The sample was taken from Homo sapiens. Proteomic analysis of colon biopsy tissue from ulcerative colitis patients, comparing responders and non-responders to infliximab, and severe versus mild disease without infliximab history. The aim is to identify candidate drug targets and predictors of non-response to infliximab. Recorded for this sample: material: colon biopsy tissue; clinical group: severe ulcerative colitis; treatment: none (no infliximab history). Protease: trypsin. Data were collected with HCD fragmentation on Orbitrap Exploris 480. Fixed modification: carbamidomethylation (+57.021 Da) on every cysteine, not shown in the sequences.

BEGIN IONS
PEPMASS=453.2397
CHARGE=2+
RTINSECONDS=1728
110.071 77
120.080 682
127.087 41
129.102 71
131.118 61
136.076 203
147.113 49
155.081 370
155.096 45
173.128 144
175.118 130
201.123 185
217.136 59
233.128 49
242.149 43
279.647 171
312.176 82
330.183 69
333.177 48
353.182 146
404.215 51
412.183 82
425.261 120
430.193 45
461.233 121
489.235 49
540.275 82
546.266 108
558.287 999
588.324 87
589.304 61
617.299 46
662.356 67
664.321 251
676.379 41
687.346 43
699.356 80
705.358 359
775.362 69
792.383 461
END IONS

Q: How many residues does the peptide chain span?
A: 9 residues in total.

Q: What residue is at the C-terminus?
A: Lysine, K.

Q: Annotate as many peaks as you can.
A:
mz,ion
147.113,y1 +K
333.177,y3 +GE
404.215,y4 +A
461.233,y5 +G
558.287,y6 +P
279.647,y6^2+
705.358,y7 +F
353.182,y7^2+
792.383,y8 +S
201.123,b2 +LS
129.102,y1-H2O
540.275,y6-H2O
687.346,y7-H2O
775.362,y8-NH3
330.183,b3-H2O
173.128,a2
127.087,internal-PG-CO
155.081,internal-PG
412.183,internal-PGAGE
120.080,F immonium

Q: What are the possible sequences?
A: LSFPGAGEK
Probability: 99%

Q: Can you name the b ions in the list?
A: b2.